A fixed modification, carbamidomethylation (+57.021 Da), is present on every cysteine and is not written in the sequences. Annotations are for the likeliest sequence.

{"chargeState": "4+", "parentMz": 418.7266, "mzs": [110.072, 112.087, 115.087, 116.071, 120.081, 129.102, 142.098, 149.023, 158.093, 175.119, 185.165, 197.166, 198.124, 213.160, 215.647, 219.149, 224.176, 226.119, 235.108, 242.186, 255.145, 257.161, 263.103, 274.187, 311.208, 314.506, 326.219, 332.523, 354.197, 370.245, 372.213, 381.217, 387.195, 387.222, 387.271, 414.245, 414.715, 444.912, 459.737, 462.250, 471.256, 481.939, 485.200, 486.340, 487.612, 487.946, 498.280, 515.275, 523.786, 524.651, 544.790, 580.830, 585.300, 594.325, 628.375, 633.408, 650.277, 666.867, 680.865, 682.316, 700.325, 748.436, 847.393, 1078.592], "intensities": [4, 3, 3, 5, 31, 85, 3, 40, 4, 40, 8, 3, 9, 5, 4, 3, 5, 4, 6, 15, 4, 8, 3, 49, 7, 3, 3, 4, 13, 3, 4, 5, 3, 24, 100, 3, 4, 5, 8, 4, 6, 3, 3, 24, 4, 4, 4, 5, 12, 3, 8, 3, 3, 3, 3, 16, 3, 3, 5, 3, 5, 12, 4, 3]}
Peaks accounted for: 175.12: y1 | 274.19: y2 | 387.27: y3 | 486.34: y4 | 633.41: y5 | 748.44: y6 | 1078.59: y9 | 242.19: b2 | 158.09: y1-NH3 | 257.16: y2-NH3 | 370.25: y3-NH3 | 666.87: y12-H3PO4++ | 224.18: b2-H2O | 311.21: b3-H3PO4 | 471.26: b9-H3PO4++ | 544.79: b10-H3PO4++ | 185.17: internal VI-CO | 213.16: internal VI | 235.11: internal DF-CO | 263.10: internal DF | 112.09: immonium R-NH3 | 120.08: immonium F
Candidate: LKS(ph)KGSDKDFVIVR, 0.60 or LKSKGS(ph)DKDFVIVR, 0.35
Measured neutral mass: 1670.877 Da

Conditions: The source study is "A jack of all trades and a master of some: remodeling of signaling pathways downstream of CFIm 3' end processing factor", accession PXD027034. Taxon: Homo sapiens. Measurements were performed with Q Exactive HF as the instrument.